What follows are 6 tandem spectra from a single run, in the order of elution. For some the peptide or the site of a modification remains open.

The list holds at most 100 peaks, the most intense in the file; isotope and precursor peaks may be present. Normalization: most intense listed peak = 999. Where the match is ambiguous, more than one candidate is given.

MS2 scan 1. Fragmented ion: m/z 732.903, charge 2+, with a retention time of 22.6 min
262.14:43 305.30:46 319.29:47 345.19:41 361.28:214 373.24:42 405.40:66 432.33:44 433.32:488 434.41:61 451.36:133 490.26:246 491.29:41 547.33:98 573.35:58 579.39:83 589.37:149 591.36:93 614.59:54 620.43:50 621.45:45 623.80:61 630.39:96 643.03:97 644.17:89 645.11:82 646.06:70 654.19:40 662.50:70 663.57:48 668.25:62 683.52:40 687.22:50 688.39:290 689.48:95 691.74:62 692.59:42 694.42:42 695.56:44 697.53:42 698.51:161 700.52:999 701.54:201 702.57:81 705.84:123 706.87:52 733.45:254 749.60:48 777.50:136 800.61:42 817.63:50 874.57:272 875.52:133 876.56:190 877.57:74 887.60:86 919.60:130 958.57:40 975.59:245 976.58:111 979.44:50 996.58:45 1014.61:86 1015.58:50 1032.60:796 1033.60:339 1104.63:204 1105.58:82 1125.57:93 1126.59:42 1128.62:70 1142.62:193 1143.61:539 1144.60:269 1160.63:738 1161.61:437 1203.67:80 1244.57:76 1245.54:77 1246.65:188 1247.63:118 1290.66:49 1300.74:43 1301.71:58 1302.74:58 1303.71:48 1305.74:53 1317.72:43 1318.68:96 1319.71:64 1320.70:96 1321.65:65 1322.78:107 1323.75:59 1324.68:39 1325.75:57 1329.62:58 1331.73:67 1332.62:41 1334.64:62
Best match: [iTRAQ8plex]-QGTGEVVEVSR (prob. 0.99)
Formula: C54[13C]7H105N18[15N]O22 | Share of listed intensity explained: 37% | Backbone bonds with an ion: 8 of 10 | Protein match: Caspase recruitment domain family, member 6 (Card6, D3ZVT3) | Location: 99-109 | Precursor neutral mass: 1463.791 Da
Peak assignments:
ion	m/z
y2	262.14
y3	361.28
a1	405.40
b1	433.32
b1+i	434.41
y4 or b2	490.26
b3-H2O	573.35
y5	589.37
b3	591.36
a4	620.43
b4-H2O	630.39
y6	688.39
y6+i	689.48
b5	777.50
y7	817.63
y8	874.57
y8+i	875.52
b6	876.56
b6+i	877.57
y9 or b7	975.59
y10-H2O	1014.61
y10	1032.60
y10+i	1033.60
b8	1104.63
b8+i	1105.58
b9	1203.67
b10	1290.66

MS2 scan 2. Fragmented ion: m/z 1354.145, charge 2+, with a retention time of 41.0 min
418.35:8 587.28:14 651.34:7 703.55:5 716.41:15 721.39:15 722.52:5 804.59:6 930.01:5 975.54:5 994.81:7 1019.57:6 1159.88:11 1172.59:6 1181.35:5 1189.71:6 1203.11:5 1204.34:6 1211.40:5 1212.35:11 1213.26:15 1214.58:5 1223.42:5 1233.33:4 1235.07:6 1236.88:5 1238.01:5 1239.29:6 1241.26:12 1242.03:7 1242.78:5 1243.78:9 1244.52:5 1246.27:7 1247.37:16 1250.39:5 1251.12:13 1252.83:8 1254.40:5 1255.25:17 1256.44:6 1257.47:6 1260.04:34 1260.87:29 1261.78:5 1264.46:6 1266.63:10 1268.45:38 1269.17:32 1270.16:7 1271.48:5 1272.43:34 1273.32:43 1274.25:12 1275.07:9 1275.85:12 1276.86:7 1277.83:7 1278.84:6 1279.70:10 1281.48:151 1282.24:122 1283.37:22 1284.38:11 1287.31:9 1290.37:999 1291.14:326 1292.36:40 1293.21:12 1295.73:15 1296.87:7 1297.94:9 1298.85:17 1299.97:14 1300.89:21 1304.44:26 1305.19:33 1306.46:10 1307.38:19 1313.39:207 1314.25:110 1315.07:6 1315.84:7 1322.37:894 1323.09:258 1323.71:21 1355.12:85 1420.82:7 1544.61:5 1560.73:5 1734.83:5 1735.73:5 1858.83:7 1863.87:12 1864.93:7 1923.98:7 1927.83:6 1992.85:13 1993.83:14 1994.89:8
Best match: [iTRAQ8plex]-LSSEM[Oxidation]NTSTVNSAREELM[Oxidation]ESR (prob. 0.60) or something unlisted (prob. 0.40)
Precursor neutral mass: 2706.275 Da
Peak assignments: -

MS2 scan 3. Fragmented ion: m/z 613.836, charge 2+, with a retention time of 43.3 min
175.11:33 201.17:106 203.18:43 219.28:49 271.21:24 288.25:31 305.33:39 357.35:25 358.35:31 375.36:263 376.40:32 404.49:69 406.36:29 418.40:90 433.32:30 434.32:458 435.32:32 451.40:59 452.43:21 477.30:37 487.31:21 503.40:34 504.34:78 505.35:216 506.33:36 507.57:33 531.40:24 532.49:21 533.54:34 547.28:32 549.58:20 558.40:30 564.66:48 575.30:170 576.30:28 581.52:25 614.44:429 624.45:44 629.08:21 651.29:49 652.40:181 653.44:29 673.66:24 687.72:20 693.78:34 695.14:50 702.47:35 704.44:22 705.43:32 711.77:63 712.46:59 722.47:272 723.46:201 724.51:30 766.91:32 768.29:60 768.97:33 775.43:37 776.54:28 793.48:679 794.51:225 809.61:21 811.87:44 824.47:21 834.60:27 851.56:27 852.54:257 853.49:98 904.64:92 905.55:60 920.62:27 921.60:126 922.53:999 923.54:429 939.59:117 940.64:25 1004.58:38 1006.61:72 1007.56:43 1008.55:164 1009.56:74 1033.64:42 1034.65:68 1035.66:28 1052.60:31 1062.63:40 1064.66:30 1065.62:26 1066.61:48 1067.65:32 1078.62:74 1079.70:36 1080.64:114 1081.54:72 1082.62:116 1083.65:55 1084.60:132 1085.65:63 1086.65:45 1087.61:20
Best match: [iTRAQ8plex]-EAFAESLR (prob. 0.99)
Formula: C47[13C]7H87N14[15N]O17 | Share of listed intensity explained: 45% | Backbone bonds with an ion: 7 of 7 | Precursor neutral mass: 1225.657 Da
Peak assignments:
ion	m/z
y1	175.11
y2-NH3	271.21
y2	288.25
y3	375.36
y3+i	376.40
a1	406.36
b1	434.32
b1+i	435.32
a2	477.30
y4	504.34
b2	505.35
b2+i	506.33
y5-NH3	558.40
y5	575.30
y5+i	576.30
a3	624.45
b3	652.40
b3+i	653.44
y6-H2O	704.44
y6	722.47
b4	723.46
b4+i	724.51
y7-H2O	775.43
y7	793.48
y7+i	794.51
b5	852.54
b5+i	853.49
b6-H2O	921.60
b6	939.59
b6+i	940.64
b7-H2O	1034.65
b7-H2O+i	1035.66
b7	1052.60

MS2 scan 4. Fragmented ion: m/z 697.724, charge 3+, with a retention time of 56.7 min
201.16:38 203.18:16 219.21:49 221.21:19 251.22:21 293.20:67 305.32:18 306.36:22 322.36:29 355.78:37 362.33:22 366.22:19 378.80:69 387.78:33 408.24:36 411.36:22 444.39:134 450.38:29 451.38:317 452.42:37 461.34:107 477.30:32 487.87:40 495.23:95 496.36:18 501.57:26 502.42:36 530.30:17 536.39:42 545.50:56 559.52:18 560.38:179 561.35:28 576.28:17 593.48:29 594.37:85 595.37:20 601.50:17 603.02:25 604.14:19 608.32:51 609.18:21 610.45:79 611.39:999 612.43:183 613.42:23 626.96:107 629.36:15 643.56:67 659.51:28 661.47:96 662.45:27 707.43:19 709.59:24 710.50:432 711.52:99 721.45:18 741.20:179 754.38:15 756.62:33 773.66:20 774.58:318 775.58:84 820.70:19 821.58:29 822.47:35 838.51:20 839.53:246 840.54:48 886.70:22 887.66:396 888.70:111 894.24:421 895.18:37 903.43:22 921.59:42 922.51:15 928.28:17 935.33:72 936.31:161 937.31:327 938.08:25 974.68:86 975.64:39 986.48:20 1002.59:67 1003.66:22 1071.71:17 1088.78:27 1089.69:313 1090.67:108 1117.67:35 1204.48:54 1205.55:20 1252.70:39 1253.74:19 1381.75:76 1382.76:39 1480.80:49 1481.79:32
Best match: [iTRAQ8plex]-GVVTLLSDYEVC[Carbamidomethyl]K[iTRAQ8plex] (prob. 0.99)
Formula: C79[13C]14H155N21[15N]2O28S | Share of listed intensity explained: 70% | Backbone bonds with an ion: 12 of 12 | Protein match: Ribosome assembly factor mrt4 (Mrto4, A6ITL7) | Location: 165-177 | Precursor neutral mass: 2090.150 Da
Peak assignments:
ion	m/z
y2^2	306.36
y3^2	355.78
b1	362.33
b6^2	444.39
y1	451.38
y1+i	452.42
b2	461.34
b7^2	487.87
b8-H2O^2	536.39
b8^2	545.50
b3	560.38
b3+i	561.35
y2-H2O	593.48
y2-NH3 or y7-NH3^2	594.37
y7^2	603.02
y2	611.39
y2+i	612.43
b9^2	626.96
b4-H2O	643.56
y8^2	659.51
b4	661.47
b4+i	662.45
y3	710.50
y3+i	711.52
b11^2	741.20
b5-H2O	756.62
b5	774.58
b5+i	775.58
y4-NH3	822.47
y4	839.53
y4+i	840.54
b6	887.66
b6+i	888.70
b7	974.68
b7+i	975.64
y5	1002.59
y5+i	1003.66
b8	1089.69
b8+i	1090.67
y6	1117.67
b9	1252.70
b9+i	1253.74
b10	1381.75
b10+i	1382.76
b11	1480.80
b11+i	1481.79

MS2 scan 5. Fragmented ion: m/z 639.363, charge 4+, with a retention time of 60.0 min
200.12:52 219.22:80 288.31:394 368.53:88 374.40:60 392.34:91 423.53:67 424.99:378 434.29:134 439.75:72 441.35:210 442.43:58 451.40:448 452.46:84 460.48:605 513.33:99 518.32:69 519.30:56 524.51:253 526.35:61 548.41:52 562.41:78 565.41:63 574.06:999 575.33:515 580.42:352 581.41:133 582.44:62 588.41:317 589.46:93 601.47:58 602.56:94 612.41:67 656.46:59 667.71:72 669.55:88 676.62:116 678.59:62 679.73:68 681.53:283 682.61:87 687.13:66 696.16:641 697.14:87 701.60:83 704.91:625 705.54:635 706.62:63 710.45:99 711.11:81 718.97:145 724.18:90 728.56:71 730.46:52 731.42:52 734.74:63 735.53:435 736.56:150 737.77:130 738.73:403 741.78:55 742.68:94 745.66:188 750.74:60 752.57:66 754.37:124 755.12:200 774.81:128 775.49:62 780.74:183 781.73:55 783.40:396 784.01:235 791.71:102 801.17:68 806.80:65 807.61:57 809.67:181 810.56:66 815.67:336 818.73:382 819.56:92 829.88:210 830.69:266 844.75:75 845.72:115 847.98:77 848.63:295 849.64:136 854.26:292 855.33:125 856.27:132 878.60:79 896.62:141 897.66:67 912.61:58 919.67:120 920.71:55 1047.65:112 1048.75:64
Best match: [iTRAQ8plex]-SPVFIAQVGQDLVSQTEK[iTRAQ8plex] (prob. 0.99)
Formula: C100[13C]14H188N28[15N]2O35 | Share of listed intensity explained: 48% | Backbone bonds with an ion: 15 of 17 | Protein match: G protein-coupled receptor kinase 5 (Grk5, Q62833) | Location: 114-131 | Precursor neutral mass: 2553.423 Da
Peak assignments:
ion	m/z
b1	392.34
b5^2	424.99
y1	451.40
y1+i	452.46
b6^2	460.48
y2-H2O	562.41
b8^2	574.06
y2	580.42
y2+i	581.41
b3	588.41
b3+i	589.46
b9^2	602.56
y8^2	612.41
y9^2	676.62
y3	681.53
y3+i	682.61
y10^2	704.91
b11^2	724.18
b4	735.53
b4+i	736.56
y11-H2O^2	745.66
y11^2	754.37
b12^2	780.74
y4 or y12-H2O^2	809.67
y12^2	818.73
b5	848.63
b5+i	849.64
y13^2	854.26
y5-H2O	878.60
y5	896.62
y5+i	897.66
b6	919.67
b6+i	920.71
b7	1047.65
b7+i	1048.75

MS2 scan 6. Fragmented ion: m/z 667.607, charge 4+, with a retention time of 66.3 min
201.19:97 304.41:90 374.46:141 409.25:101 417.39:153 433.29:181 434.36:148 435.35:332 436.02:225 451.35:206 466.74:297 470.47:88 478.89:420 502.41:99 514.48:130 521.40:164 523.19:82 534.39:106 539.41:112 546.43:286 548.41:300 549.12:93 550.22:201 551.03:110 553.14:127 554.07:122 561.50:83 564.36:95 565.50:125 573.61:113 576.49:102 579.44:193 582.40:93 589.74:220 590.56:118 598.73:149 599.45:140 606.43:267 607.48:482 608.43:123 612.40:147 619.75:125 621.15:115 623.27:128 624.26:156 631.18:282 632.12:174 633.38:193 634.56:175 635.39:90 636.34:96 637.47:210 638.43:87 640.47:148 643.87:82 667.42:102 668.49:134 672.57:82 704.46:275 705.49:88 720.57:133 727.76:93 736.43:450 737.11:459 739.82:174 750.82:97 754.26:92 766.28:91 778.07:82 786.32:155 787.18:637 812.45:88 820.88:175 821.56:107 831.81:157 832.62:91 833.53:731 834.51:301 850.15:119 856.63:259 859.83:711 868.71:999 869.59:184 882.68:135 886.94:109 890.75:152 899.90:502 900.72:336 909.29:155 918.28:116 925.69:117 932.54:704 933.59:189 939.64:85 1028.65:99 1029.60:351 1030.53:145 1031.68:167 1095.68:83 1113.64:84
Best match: [iTRAQ8plex]-GAISAEVYTEEDAASYVRK[iTRAQ8plex] (prob. 0.99)
Formula: C103[13C]14H187N29[15N]2O39 | Share of listed intensity explained: 40% | Backbone bonds with an ion: 12 of 18 | Protein match: cAMP-dependent protein kinase type I-alpha regulatory subunit (Prkar1a, P09456) | Location: 98-116 | Precursor neutral mass: 2666.399 Da
Peak assignments:
ion	m/z
b2	433.29
y4^2	435.35
y1	451.35
y5^2	478.89
b3	546.43
y2	607.48
y2+i	608.43
b4	633.38
b5	704.46
b5+i	705.49
y10^2	736.43
y11^2	787.18
b6	833.53
b6+i	834.51
b14^2	856.63
y12^2	868.71
y4	869.59
b15^2	899.90
y13^2	918.28
b7	932.54
b7+i	933.59
y5-NH3	939.64
b8	1095.68

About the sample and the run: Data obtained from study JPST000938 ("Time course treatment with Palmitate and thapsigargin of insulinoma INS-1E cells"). Source species: Rattus rattus. Recorded for this sample: material: INS-1E insulinoma cells; strain: INS-1E. The digesting enzyme was trypsin. Instrument = LTQ Orbitrap Velos; fragmentation = CID. Fragments were measured at unit resolution, so match them within 0.5 m/z.